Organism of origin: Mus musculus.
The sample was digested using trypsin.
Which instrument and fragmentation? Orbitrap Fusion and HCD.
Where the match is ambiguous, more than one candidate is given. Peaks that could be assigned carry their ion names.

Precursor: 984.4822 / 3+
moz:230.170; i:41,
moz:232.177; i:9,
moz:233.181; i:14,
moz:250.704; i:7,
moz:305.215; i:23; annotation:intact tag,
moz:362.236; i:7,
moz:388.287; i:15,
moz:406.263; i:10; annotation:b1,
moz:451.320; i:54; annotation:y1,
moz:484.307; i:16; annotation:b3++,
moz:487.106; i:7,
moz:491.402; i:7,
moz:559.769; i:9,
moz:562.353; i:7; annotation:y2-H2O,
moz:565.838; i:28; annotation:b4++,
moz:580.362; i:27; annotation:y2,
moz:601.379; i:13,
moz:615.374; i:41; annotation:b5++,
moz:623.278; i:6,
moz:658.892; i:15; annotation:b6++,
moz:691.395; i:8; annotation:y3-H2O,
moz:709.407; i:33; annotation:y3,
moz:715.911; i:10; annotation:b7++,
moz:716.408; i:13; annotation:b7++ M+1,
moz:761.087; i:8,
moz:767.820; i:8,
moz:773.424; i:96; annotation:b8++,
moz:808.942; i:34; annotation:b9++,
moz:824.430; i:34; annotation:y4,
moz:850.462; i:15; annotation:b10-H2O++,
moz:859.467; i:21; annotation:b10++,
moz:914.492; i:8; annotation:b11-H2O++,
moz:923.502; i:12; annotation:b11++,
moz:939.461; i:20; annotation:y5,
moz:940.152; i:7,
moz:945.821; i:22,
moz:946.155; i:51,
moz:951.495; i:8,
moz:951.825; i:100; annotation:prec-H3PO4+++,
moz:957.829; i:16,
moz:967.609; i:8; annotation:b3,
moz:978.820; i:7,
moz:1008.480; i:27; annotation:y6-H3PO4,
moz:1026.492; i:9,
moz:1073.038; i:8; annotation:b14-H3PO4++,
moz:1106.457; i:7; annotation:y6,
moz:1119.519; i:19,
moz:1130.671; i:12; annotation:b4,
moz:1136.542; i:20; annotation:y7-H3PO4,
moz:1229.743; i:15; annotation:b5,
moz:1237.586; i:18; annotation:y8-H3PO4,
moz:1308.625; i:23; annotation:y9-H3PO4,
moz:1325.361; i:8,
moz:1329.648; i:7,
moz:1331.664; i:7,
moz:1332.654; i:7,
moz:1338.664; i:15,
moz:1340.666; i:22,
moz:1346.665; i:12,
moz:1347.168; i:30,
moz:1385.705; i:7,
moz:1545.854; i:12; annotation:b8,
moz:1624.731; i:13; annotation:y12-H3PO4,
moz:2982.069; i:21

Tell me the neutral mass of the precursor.
A neutral mass of 2950.425 Da follows from (m/z − 1.00728) × 3.

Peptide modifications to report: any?
Yes, modified as follows: a TMTpro tag on the N-terminus, a TMTpro tag on K2, phosphorylation on S12 and a TMTpro tag on K17.

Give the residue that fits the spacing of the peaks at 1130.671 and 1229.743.
gap=99.072; residue=valine (V); residue mass=99.068

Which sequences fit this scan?
(+304.21)-TK(+304.21)EYVSNDATQS(+79.97)DDEEK(+304.21)
Est. probability: 85%
Not ruled out: (+304.21)-TK(+304.21)EYVSNDAT(+79.97)QSDDEEK(+304.21), probability 15%